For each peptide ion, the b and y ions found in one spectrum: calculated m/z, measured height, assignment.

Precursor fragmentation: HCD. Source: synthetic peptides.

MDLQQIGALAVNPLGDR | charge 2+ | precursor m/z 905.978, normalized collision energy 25
[175.12,0.032] [y1] / [247.07,0.051] [b2] / [290.15,0.013] [y2] / [347.17,0.071] [y3]
[360.16,0.073] [b3] / [460.25,0.007] [y4] / [488.22,0.140] [b4] / [557.30,0.245] [y5]
[616.28,0.240] [b5] / [662.37,0.016] [y13^2+] / [671.35,0.369] [y6] / [726.40,0.040] [y14^2+]
[729.36,0.292] [b6] / [770.42,0.221] [y7] / [782.94,0.025] [y15^2+] / [786.38,0.046] [b7]
[840.46,0.005] [y16^2+] / [841.45,0.435] [y8] / [857.42,0.124] [b8] / [954.54,0.271] [y9]
[970.50,0.113] [b9] / [1025.57,0.147] [y10] / [1041.54,0.097] [b10] / [1082.60,1.000] [y11]
[1140.61,0.065] [b11] / [1195.68,0.290] [y12] / [1254.65,0.035] [b12] / [1323.74,0.172] [y13]
[1451.80,0.013] [y14] / [1464.79,0.005] [b14] / [1521.81,0.002] [b15]

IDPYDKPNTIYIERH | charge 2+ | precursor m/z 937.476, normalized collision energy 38
[156.08,0.112] [y1] / [229.12,0.064] [b2] / [312.18,0.128] [y2] / [326.17,0.038] [b3]
[441.22,0.065] [y3] / [489.23,0.007] [b4] / [554.30,0.072] [y4] / [571.80,0.048] [y9^2+]
[635.85,0.058] [y10^2+] / [717.37,0.183] [y5] / [717.37,0.183] [b12^2+] / [774.89,0.015] [y12^2+]
[823.42,0.066] [y13^2+] / [830.45,0.076] [y6] / [931.50,0.079] [y7] / [1045.54,0.091] [y8]
[1142.60,1.000] [y9] / [1270.69,0.131] [y10] / [1385.72,0.097] [y11] / [1548.78,0.030] [y12]
[1645.83,0.018] [y13]

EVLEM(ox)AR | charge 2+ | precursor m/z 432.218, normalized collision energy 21
[175.12,0.065] [y1] / [229.12,0.233] [b2] / [246.16,0.160] [y2] / [261.62,0.039] [y4^2+]
[318.16,1.000] [y5^2+] / [342.20,0.021] [b3] / [367.70,0.034] [y6^2+] / [393.19,0.408] [y3]
[471.24,0.004] [b4] / [522.23,0.884] [y4] / [635.32,0.862] [y5] / [734.39,0.011] [y6]

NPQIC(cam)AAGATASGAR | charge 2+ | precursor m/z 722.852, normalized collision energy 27
[175.12,0.021] [y1] / [212.10,0.067] [b2] / [246.16,0.005] [y2] / [303.18,0.031] [y3]
[340.16,0.362] [b3] / [390.21,0.044] [y4] / [453.25,0.261] [b4] / [461.25,0.053] [y5]
[496.73,0.031] [y11^2+] / [553.27,0.018] [y12^2+] / [562.29,0.110] [y6] / [613.28,0.068] [b5]
[617.30,0.078] [y13^2+] / [633.33,0.077] [y7] / [665.83,0.631] [y14^2+] / [684.31,0.060] [b6]
[690.35,0.448] [y8] / [755.35,0.073] [b7] / [761.39,0.315] [y9] / [812.37,0.013] [b8]
[832.43,0.294] [y10] / [883.41,0.023] [b9] / [984.46,0.006] [b10] / [992.46,1.000] [y11]
[1105.54,0.390] [y12] / [1142.53,0.005] [b12] / [1233.60,0.084] [y13]

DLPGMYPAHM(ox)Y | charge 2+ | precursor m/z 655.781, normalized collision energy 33
[182.08,0.057] [y1] / [229.12,0.089] [b2] / [326.17,0.012] [b3] / [329.12,0.163] [y2]
[383.19,0.057] [b4] / [466.18,0.306] [y3] / [514.23,0.021] [b5] / [537.21,0.075] [y4]
[541.73,0.802] [y9^2+] / [634.27,1.000] [y5] / [797.33,0.360] [y6] / [928.37,0.106] [y7]
[985.39,0.392] [y8] / [1082.44,0.178] [y9]

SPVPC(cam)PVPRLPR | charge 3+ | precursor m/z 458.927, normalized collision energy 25
[175.12,0.002] [y1] / [185.09,0.078] [b2] / [284.16,0.074] [b3] / [381.21,0.007] [b4]
[417.77,0.019] [y7^2+] / [497.78,0.018] [y8^2+] / [546.31,1.000] [y9^2+] / [595.84,0.146] [y10^2+]
[600.83,0.003] [b11^2+] / [644.37,0.020] [y11^2+] / [834.53,0.003] [y7]

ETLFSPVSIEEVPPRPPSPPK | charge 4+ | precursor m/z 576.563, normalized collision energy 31
[147.11,0.104] [y1] / [171.11,0.026] [y3^2+] / [231.10,0.099] [b2] / [244.17,0.100] [y2]
[324.86,0.104] [y9^3+] / [341.22,0.101] [y3] / [344.18,0.050] [b3] / [438.26,0.056] [y8^2+]
[486.78,1.000] [y9^2+] / [491.25,0.034] [b4] / [536.32,0.111] [y10^2+] / [575.99,0.101] [y16^3+]
[578.28,0.198] [b5] / [600.84,0.110] [y11^2+] / [622.36,0.040] [y6] / [665.36,0.251] [y12^2+]
[675.33,0.076] [b6] / [721.90,0.026] [y13^2+] / [765.42,0.114] [y14^2+] / [774.40,0.052] [b7]
[861.44,0.048] [b8] / [863.48,0.021] [y16^2+] / [875.51,0.127] [y8] / [972.56,0.580] [y9]
[1071.63,0.033] [y10] / [1232.60,0.018] [b11]

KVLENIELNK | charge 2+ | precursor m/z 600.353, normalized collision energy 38
[147.11,0.492] [y1] / [228.17,0.229] [b2] / [261.16,1.000] [y2] / [341.25,0.179] [b3]
[349.22,0.008] [b6^2+] / [374.24,0.691] [y3] / [503.28,0.550] [y4] / [584.34,0.209] [b5]
[616.37,0.181] [y5] / [697.42,0.281] [b6] / [730.41,0.282] [y6] / [826.47,0.241] [b7]
[859.45,0.259] [y7] / [939.55,0.062] [b8] / [972.54,0.520] [y8] / [1053.59,0.025] [b9]
[1071.60,0.180] [y9]

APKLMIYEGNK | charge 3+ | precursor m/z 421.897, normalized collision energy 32
[131.08,0.012] [y2^2+] / [147.11,0.321] [y1] / [169.10,0.088] [b2] / [261.16,0.233] [y2]
[271.16,0.010] [b5^2+] / [297.19,0.132] [b3] / [305.65,0.093] [y5^2+] / [318.18,0.926] [y3]
[410.28,0.365] [b4] / [447.22,0.792] [y4] / [541.32,0.932] [b5] / [548.30,0.050] [y9^2+]
[596.82,0.040] [y10^2+] / [610.28,1.000] [y5] / [654.40,0.396] [b6] / [723.37,0.166] [y6]
[817.46,0.029] [b7] / [854.41,0.109] [y7] / [946.51,0.007] [b8] / [967.49,0.126] [y8]
[1095.59,0.020] [y9]

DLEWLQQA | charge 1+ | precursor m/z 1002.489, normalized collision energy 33
[218.11,0.184] [y2] / [229.12,0.457] [b2] / [346.17,0.120] [y3] / [358.16,1.000] [b3]
[459.26,0.025] [y4] / [544.24,0.417] [b4] / [645.34,0.019] [y5] / [657.32,0.176] [b5]
[785.38,0.045] [b6] / [913.44,0.023] [b7]

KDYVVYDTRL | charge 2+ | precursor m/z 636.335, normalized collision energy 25
[132.10,0.003] [y1] / [244.13,0.248] [b2] / [288.20,0.012] [y2] / [389.25,1.000] [y3]
[407.19,0.151] [b3] / [504.28,0.107] [y4] / [506.26,0.217] [b4] / [514.77,0.005] [y8^2+]
[570.79,0.096] [b9^2+] / [605.33,0.209] [b5] / [667.34,0.448] [y5] / [766.41,0.532] [y6]
[768.39,0.043] [b6] / [865.48,0.218] [y7] / [883.42,0.362] [b7] / [984.47,0.007] [b8]
[1028.54,0.284] [y8] / [1143.57,0.365] [y9]

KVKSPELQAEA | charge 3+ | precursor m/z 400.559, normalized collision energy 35
[219.10,0.072] [y2] / [228.17,0.223] [b2] / [270.68,0.041] [b5^2+] / [290.13,0.014] [y3]
[335.20,0.294] [b6^2+] / [356.27,0.123] [b3] / [391.74,1.000] [b7^2+] / [443.30,0.139] [b4]
[455.77,0.461] [b8^2+] / [491.29,0.176] [b9^2+] / [540.35,0.047] [b5] / [669.39,0.404] [b6]
[782.48,0.324] [b7] / [910.54,0.076] [b8] / [981.57,0.059] [b9]

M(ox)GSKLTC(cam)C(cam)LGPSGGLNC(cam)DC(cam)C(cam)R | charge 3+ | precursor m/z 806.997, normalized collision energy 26
[175.12,0.070] [y1] / [205.06,0.073] [b2] / [292.10,0.043] [b3] / [335.15,0.045] [y2]
[385.62,0.038] [y5^2+] / [397.68,0.026] [b7^2+] / [442.64,0.081] [y6^2+] / [477.70,0.201] [b8^2+]
[495.18,0.218] [y3] / [499.19,0.024] [y7^2+] / [527.70,0.034] [y8^2+] / [533.28,0.078] [b5]
[534.24,0.048] [b9^2+] / [556.21,0.057] [y9^2+] / [562.75,0.113] [b10^2+] / [599.72,0.031] [y10^2+]
[610.21,0.154] [y4] / [611.27,0.033] [b11^2+] / [634.32,0.084] [b6] / [648.25,1.000] [y11^2+]
[654.79,0.039] [b12^2+] / [676.76,0.571] [y12^2+] / [683.30,0.021] [b13^2+] / [711.81,0.017] [b14^2+]
[733.30,0.074] [y13^2+] / [768.35,0.017] [b15^2+] / [770.24,0.361] [y5] / [794.35,0.107] [b7]
[813.32,0.018] [y14^2+] / [884.28,0.546] [y6] / [954.38,0.171] [b8] / [997.36,0.147] [y7]
[1054.39,0.337] [y8] / [1067.47,0.306] [b9] / [1111.41,0.481] [y9] / [1124.49,0.366] [b10]
[1136.47,0.031] [y20^2+] / [1198.44,0.274] [y10] / [1295.49,0.474] [y11] / [1308.57,0.042] [b12]
[1352.51,0.505] [y12] / [1422.62,0.035] [b14] / [1465.60,0.038] [y13] / [1535.70,0.017] [b15]

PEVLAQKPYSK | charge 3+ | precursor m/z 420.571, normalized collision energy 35
[147.11,0.177] [y1] / [199.11,0.410] [y3^2+] / [227.10,0.706] [b2] / [234.14,0.468] [y2]
[247.63,0.141] [y4^2+] / [311.68,0.025] [y5^2+] / [326.17,0.714] [b3] / [375.71,0.014] [y6^2+]
[397.21,0.290] [y3] / [432.25,0.014] [b8^2+] / [439.26,0.257] [b4] / [467.77,0.163] [y8^2+]
[494.26,1.000] [y4] / [510.29,0.140] [b5] / [517.31,0.067] [y9^2+] / [581.83,0.060] [y10^2+]
[622.36,0.177] [y5] / [638.35,0.026] [b6] / [750.41,0.072] [y6] / [821.45,0.196] [y7]
[934.54,0.085] [y8]